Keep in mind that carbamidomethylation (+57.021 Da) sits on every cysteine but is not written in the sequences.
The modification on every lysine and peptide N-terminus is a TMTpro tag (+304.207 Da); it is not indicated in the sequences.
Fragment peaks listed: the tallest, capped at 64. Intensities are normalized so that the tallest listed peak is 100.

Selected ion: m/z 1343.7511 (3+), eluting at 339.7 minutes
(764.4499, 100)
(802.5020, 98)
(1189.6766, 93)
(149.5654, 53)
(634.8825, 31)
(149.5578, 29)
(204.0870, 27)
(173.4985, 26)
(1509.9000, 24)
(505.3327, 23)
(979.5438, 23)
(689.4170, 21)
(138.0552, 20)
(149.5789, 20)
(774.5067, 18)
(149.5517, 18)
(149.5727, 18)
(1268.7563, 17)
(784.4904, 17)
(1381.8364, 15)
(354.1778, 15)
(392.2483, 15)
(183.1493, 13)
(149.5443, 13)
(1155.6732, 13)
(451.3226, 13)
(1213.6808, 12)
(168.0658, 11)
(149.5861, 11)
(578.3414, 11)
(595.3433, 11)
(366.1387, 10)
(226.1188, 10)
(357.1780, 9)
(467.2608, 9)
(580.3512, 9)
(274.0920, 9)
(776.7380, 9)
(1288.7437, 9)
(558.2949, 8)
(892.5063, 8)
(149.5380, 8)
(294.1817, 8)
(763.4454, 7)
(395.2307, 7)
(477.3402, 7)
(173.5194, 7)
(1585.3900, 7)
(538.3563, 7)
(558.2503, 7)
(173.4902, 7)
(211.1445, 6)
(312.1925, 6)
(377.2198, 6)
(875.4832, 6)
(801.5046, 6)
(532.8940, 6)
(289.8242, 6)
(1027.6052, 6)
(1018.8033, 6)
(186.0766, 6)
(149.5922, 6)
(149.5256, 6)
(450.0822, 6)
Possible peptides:
#1 SLPSLPQQLIQPLTTYVSGGVQEVPLSQPESK: 0.99
PTMs: only the fixed ones; Molecular formula: C169[13C]14H300N40[15N]4O56; Error: -0.4 ppm; Intensity explained: 60%; Bond coverage: 16 of 31; Source protein: Collagen alpha-3(VI) chain (Col6a3, E9PWQ3); Species: Mus musculus; Residues the ladder does not order: P3-S4, P6-Q7, P12-E23, P25-L26, P29-E30
Assigned peaks: 183.1493 (int(LP-CO)), 211.1445 (int(LP)), 226.1188 (int(PQ)), 294.1817 (int(PLT-H2O)), 312.1925 (int(PLT)), 354.1778 (int(PQQ)), 357.1780 (int(VQE)), 392.2483 (b1), 395.2307 (int(PSLP)), 451.3226 (y1), 467.2608 (int(LPQQ)), 477.3402 (a2), 505.3327 (b2), 538.3563 (y2), 580.3512 (int(PQQLI)), 595.3433 (y8(2+)), 689.4170 (b4), 764.4499 (y4), 774.5067 (a5), 784.4904 (b5-H2O), 802.5020 (b5), 875.4832 (y5-NH3), 892.5063 (y5), 979.5438 (y6), 1027.6052 (b7), 1155.6732 (b8), 1189.6766 (y8), 1268.7563 (b9), 1288.7437 (y9), 1381.8364 (b10), 1509.9000 (b11)

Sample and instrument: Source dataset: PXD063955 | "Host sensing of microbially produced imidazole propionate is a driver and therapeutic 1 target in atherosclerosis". Organism(s): Mus musculus. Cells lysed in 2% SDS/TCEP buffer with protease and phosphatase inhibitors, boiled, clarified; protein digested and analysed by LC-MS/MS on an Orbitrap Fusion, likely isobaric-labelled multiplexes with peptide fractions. Protein digestion was performed with trypsin. Setup: Orbitrap Fusion, HCD.